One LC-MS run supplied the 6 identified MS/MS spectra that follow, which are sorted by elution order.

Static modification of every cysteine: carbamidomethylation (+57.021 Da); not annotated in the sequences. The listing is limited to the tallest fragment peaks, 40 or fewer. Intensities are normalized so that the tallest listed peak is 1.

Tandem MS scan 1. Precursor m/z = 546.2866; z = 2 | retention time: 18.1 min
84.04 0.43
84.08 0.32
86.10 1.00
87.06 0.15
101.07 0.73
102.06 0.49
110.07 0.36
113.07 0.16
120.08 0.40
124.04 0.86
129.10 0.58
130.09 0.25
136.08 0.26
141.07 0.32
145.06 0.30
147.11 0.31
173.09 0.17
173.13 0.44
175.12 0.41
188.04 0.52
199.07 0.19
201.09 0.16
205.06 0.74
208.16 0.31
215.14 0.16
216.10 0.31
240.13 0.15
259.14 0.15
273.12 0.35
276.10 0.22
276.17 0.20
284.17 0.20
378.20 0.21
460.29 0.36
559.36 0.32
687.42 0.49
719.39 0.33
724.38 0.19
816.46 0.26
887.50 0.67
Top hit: GM(ox)AEQVAITR (confident, 99%)
PTMs: oxidation on M2; Bonds covered: 7 of 9; Taxon: Felis catus
Peak annotations:
* 84.04 = immonium E-H2O
* 86.10 = immonium L/I
* 101.07 = immonium Q
* 102.06 = immonium E
* 141.07 = b2-CH4SO
* 175.12 = y1
* 205.06 = b2
* 259.14 = y2-NH3
* 276.10 = b3
* 276.17 = y2
* 460.29 = y4
* 559.36 = y5
* 687.42 = y6
* 816.46 = y7
* 887.50 = y8

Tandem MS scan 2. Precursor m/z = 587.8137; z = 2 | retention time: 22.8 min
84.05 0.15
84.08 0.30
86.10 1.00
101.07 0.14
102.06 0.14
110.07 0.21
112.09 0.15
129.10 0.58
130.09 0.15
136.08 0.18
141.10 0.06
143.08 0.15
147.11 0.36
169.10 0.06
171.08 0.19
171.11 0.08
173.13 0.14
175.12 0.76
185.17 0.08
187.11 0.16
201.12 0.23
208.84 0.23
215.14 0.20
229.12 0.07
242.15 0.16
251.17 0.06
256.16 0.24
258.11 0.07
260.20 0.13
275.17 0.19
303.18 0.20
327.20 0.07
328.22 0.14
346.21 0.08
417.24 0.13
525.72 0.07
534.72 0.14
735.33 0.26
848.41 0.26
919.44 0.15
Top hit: AALALSESEQR (confident, 99%)
PTMs: none; Bonds covered: 6 of 10; Taxon: Felis catus
Peak annotations:
* 84.05 = immonium E-H2O
* 86.10 = immonium L/I
* 101.07 = immonium Q
* 102.06 = immonium E
* 112.09 = immonium R-NH3
* 143.08 = b2
* 175.12 = y1
* 256.16 = b3
* 303.18 = y2
* 327.20 = b4
* 735.33 = y6
* 848.41 = y7
* 919.44 = y8

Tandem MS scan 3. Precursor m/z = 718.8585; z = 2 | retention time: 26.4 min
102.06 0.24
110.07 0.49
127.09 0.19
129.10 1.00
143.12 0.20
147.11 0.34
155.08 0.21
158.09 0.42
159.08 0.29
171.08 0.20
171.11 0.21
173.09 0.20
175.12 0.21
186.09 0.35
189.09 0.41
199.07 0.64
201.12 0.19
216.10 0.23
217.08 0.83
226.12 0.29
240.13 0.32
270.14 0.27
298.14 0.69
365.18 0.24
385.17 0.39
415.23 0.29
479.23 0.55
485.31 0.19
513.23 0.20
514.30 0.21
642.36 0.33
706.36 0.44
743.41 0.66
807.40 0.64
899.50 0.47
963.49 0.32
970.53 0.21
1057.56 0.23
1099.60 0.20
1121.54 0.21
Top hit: DTVSAGVTGAVNM(ox)AK (confident, 99%)
PTMs: oxidation on M13; Bonds covered: 7 of 14; Taxon: Felis catus
Peak annotations:
* 129.10 = y1-H2O
* 143.12 = internal AV-CO
* 147.11 = y1
* 159.08 = internal SA
* 171.11 = internal AV
* 189.09 = a2
* 199.07 = b2-H2O
* 201.12 = y2-NH3
* 216.10 = internal SAG
* 217.08 = b2
* 298.14 = b3-H2O
* 365.18 = y3
* 385.17 = b4-H2O
* 415.23 = y4-CH4SO
* 479.23 = y4
* 513.23 = b6-H2O
* 642.36 = y7-CH4SO
* 706.36 = y7
* 743.41 = y8-CH4SO
* 807.40 = y8
* 899.50 = y10-CH4SO
* 963.49 = y10
* 970.53 = y11-CH4SO
* 1057.56 = y12-CH4SO

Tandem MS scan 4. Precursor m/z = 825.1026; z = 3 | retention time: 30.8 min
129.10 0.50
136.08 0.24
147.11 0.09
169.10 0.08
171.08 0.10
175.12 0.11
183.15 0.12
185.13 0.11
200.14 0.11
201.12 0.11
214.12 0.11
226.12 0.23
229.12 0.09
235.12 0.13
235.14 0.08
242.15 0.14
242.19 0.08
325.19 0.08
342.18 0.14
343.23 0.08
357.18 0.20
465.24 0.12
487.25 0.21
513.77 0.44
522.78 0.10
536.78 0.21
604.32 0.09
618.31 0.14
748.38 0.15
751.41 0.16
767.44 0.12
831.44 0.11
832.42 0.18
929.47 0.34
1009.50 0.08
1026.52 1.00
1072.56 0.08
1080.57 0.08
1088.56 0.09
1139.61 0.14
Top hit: AKGQPHEPQVYVLPPAQEELSR (fairly confident, 90%)
PTMs: none; Bonds covered: 10 of 21
Peak annotations:
* 136.08 = immonium Y
* 169.10 = internal PA
* 175.12 = y1
* 200.14 = b2
* 201.12 = internal LS
* 226.12 = internal QP
* 235.12 = internal PH
* 325.19 = internal PQV
* 465.24 = y8++
* 487.25 = b9++
* 513.77 = y9++
* 536.78 = b10++
* 618.31 = b11++
* 748.38 = b7
* 832.42 = y7
* 929.47 = y8
* 1009.50 = y9-NH3
* 1026.52 = y9
* 1072.56 = b10
* 1139.61 = y10

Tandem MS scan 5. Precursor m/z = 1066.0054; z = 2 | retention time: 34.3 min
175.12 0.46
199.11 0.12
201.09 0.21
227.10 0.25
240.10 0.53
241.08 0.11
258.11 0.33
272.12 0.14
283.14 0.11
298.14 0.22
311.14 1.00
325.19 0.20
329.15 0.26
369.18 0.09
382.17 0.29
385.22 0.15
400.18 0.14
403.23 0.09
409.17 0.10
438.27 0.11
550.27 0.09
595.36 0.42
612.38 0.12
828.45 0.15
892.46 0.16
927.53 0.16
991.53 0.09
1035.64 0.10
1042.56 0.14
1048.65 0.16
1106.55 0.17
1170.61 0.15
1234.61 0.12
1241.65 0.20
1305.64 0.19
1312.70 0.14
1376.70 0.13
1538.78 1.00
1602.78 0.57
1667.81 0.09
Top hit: EQAAEPEAAQDVTQLM(ox)VER (confident, 99%)
PTMs: oxidation on M16; Bonds covered: 13 of 18; Taxon: Felis catus
Peak annotations:
* 175.12 = y1
* 199.11 = internal EP-CO
* 201.09 = internal AE
* 227.10 = internal EP
* 240.10 = b2-H2O
* 241.08 = b2-NH3
* 258.11 = b2
* 272.12 = internal AAE
* 298.14 = internal AEP
* 311.14 = b3-H2O
* 329.15 = b3
* 382.17 = b4-H2O
* 385.22 = y3-H2O
* 400.18 = b4
* 403.23 = y3
* 550.27 = y4
* 828.45 = y7-CH4SO
* 892.46 = y7
* 927.53 = y8-CH4SO
* 991.53 = y8
* 1042.56 = y9-CH4SO
* 1106.55 = y9
* 1170.61 = y10-CH4SO
* 1234.61 = y10
* 1241.65 = y11-CH4SO
* 1305.64 = y11
* 1376.70 = y12
* 1538.78 = y14-CH4SO
* 1602.78 = y14

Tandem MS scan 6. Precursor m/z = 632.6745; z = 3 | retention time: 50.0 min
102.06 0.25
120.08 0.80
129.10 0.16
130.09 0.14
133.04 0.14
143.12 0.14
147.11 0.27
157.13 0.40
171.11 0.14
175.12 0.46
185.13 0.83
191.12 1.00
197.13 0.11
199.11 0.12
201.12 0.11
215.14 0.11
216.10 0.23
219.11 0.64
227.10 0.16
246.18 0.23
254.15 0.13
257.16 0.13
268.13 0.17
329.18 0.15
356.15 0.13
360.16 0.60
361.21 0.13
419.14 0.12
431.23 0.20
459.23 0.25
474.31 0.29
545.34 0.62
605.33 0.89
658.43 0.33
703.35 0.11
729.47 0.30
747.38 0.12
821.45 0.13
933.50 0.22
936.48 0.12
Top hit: IAVPTSPEENEAIASIVR (fairly confident, 90%)
PTMs: none; Bonds covered: 6 of 17; Taxon: Felis catus
Peak annotations:
* 102.06 = immonium E
* 157.13 = a2
* 175.12 = y1
* 185.13 = b2
* 257.16 = y2-NH3
* 356.15 = internal PEE
* 474.31 = y4
* 545.34 = y5
* 658.43 = y6
* 729.47 = y7

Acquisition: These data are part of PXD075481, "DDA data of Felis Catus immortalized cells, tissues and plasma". The sample derives from Felis catus. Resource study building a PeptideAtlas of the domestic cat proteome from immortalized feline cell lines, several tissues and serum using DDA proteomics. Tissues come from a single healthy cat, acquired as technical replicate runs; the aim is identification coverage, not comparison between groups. Sample details: material: brain tissue; health: healthy. The enzyme used for digestion was trypsin. Instrument and fragmentation method: Q Exactive HF, HCD.